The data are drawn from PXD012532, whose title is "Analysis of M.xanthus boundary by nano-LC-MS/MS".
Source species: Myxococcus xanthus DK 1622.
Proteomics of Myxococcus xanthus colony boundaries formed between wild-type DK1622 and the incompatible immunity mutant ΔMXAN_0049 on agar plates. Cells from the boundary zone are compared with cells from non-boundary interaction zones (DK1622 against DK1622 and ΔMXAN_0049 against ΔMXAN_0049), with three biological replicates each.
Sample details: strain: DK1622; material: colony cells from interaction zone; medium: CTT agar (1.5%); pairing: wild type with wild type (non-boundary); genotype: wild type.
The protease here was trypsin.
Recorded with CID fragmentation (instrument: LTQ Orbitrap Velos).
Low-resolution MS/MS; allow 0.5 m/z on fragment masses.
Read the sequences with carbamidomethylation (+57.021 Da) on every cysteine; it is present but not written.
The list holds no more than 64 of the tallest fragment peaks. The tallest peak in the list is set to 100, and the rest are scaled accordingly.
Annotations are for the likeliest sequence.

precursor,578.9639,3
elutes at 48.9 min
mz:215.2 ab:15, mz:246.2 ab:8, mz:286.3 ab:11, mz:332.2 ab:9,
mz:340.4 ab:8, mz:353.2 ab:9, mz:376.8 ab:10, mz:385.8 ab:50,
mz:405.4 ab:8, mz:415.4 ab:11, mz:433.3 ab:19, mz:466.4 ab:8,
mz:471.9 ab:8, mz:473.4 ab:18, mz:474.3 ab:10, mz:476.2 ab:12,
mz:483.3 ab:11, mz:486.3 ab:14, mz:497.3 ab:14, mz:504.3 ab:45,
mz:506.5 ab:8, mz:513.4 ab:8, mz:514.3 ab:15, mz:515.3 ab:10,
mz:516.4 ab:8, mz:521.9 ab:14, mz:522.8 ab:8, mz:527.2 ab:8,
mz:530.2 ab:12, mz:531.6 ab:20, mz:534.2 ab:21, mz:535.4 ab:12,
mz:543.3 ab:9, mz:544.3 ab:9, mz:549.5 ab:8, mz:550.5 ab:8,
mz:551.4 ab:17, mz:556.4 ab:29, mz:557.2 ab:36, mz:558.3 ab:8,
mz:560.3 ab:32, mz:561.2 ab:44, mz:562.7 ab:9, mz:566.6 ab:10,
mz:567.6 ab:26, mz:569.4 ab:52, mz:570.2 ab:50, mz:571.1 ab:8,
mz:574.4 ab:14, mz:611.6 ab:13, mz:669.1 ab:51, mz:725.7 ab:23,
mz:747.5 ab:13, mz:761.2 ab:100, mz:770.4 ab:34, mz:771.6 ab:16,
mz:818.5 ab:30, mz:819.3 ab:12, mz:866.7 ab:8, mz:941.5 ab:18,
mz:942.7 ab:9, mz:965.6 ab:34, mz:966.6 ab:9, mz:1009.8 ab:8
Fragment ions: 246.2 [y2 +AR], 473.4 [y4 +VQ], 574.4 [y5 +T], 770.4 [y7 +PV], 385.8 [y7^2], 611.6 [y11^2], 669.1 [y12^2 +D], 725.7 [y13^2 +L], 761.2 [y14^2 +A], 818.5 [y15^2 +D], 215.2 [b2 +VD], 286.3 [b3 +A], 514.3 [b5 +LD], 965.6 [b9], 483.3 [b9^2], 556.4 [y5-H2O], 486.3 [a5], 966.6 [b9 13C]
Top candidate: VDALDEHGQPVTVQAR (prob. 0.99)
Chemical formula: C73H119N23O26
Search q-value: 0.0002
Protein's organism: Myxococcus xanthus